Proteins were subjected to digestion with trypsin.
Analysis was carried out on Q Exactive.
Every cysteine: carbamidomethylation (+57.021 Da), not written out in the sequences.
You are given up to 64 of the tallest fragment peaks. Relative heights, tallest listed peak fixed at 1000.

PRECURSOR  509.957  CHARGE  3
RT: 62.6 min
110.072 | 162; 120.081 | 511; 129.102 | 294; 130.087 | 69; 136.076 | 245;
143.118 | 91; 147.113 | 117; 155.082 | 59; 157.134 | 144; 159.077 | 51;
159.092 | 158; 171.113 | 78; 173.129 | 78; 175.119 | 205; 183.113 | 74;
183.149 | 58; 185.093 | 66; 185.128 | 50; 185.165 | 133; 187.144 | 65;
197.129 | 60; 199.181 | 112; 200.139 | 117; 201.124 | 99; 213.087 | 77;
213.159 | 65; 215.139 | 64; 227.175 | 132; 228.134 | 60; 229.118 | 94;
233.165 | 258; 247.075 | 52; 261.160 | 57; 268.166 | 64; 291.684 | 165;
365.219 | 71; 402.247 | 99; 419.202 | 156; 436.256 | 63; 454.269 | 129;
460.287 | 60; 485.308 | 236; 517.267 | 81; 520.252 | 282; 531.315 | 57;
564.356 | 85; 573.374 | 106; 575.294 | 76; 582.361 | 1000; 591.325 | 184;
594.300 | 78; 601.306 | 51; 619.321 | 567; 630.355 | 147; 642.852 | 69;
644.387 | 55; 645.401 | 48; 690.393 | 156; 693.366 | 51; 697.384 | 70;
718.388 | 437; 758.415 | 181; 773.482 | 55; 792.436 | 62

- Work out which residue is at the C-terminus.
  Lysine, K.

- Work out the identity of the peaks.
  120.081 immonium F | 129.102 y1-H2O | 130.087 y1-NH3 | 143.118 GL-CO internal | 147.113 y1 | 155.082 PG internal | 157.134 LA-CO internal | 171.113 GL internal | 185.093 DP-CO internal | 185.128 LA internal | 185.165 VL-CO internal | 200.139 y2-H2O | 201.124 y2-NH3 | 213.087 DP internal | 213.159 VL internal | 229.118 LD internal | 268.166 PGL internal | 291.684 y6++ | 365.219 PPGL internal | 419.202 b3 | 436.256 PPGLA internal | 485.308 y5 | 520.252 b4 | 582.361 y6 | 591.325 a5 | 601.306 b5-H2O | 619.321 b5 | 690.393 a6 | 697.384 y7 | 718.388 b6

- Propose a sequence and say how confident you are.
  RFDTVVLDPPGLAK
ID confidence: 0.99

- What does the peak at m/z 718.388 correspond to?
  At m/z 718.388 the ion is b6, which denotes the first 6 residues (RFDTVV), charge 1+.

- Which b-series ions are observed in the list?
  b3, b4, b5 and b6.